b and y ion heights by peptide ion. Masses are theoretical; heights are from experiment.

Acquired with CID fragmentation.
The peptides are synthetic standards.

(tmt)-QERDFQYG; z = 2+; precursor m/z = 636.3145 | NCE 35
peak_mz 239.103; h 1200; ion y2
peak_mz 358.229; h 1100; ion b1
peak_mz 367.161; h 600; ion y3
peak_mz 379.703; h 5898; ion b4++
peak_mz 453.238; h 1200; ion b5++
peak_mz 457.704; h 100; ion y7++
peak_mz 487.271; h 4099; ion b2
peak_mz 514.230; h 1200; ion y4
peak_mz 517.267; h 9999; ion b6++
peak_mz 598.799; h 5898; ion b7++
peak_mz 629.257; h 500; ion y5
peak_mz 643.372; h 200; ion b3
peak_mz 758.399; h 2300; ion b4
peak_mz 785.358; h 1899; ion y6
peak_mz 905.468; h 800; ion b5
peak_mz 914.400; h 1000; ion y7
peak_mz 1033.526; h 1500; ion b6

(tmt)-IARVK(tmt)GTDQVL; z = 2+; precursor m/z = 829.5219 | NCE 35
peak_mz 513.863; h 300; ion b5++
peak_mz 570.393; h 300; ion b3
peak_mz 592.898; h 200; ion b7++
peak_mz 650.411; h 9999; ion b8++
peak_mz 658.398; h 200; ion y10++
peak_mz 714.440; h 2500; ion b9++
peak_mz 763.975; h 3601; ion b10++
peak_mz 989.583; h 100; ion y7
peak_mz 1088.651; h 100; ion y8
peak_mz 1299.815; h 200; ion b8
peak_mz 1315.790; h 100; ion y10

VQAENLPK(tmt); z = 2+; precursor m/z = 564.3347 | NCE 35
peak_mz 228.134; h 500; ion b2
peak_mz 299.171; h 200; ion b3
peak_mz 376.276; h 400; ion y1
peak_mz 428.214; h 700; ion b4
peak_mz 450.771; h 300; ion y6++
peak_mz 473.328; h 9999; ion y2
peak_mz 514.801; h 300; ion y7++
peak_mz 542.257; h 2600; ion b5
peak_mz 586.413; h 700; ion y3
peak_mz 655.341; h 3701; ion b6
peak_mz 700.456; h 900; ion y4
peak_mz 752.394; h 100; ion b7
peak_mz 829.498; h 500; ion y5
peak_mz 900.535; h 2199; ion y6

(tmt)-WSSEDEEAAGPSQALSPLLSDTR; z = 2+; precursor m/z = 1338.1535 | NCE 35
peak_mz 416.250; h 700; ion b1
peak_mz 478.226; h 300; ion y4
peak_mz 503.282; h 600; ion b2
peak_mz 590.314; h 500; ion b3
peak_mz 591.310; h 500; ion y5
peak_mz 692.875; h 100; ion y13++
peak_mz 704.394; h 200; ion y6
peak_mz 719.356; h 1500; ion b4
peak_mz 801.446; h 4099; ion y7
peak_mz 834.383; h 9999; ion b5
peak_mz 888.479; h 3601; ion y8
peak_mz 963.426; h 3000; ion b6
peak_mz 1001.563; h 1899; ion y9
peak_mz 1072.600; h 2600; ion y10
peak_mz 1092.468; h 6699; ion b7
peak_mz 1163.505; h 6801; ion b8
peak_mz 1200.658; h 700; ion y11
peak_mz 1234.542; h 7402; ion b9
peak_mz 1287.690; h 500; ion y12
peak_mz 1291.564; h 3100; ion b10
peak_mz 1384.743; h 3999; ion y13
peak_mz 1388.617; h 200; ion b11
peak_mz 1441.765; h 8598; ion y14
peak_mz 1475.649; h 600; ion b12
peak_mz 1512.802; h 4499; ion y15
peak_mz 1583.839; h 4599; ion y16
peak_mz 1603.707; h 1400; ion b13
peak_mz 1674.745; h 1899; ion b14
peak_mz 1712.881; h 1700; ion y17
peak_mz 1787.828; h 2900; ion b15
peak_mz 1841.924; h 4799; ion y18
peak_mz 1874.861; h 1999; ion b16
peak_mz 1956.951; h 1200; ion y19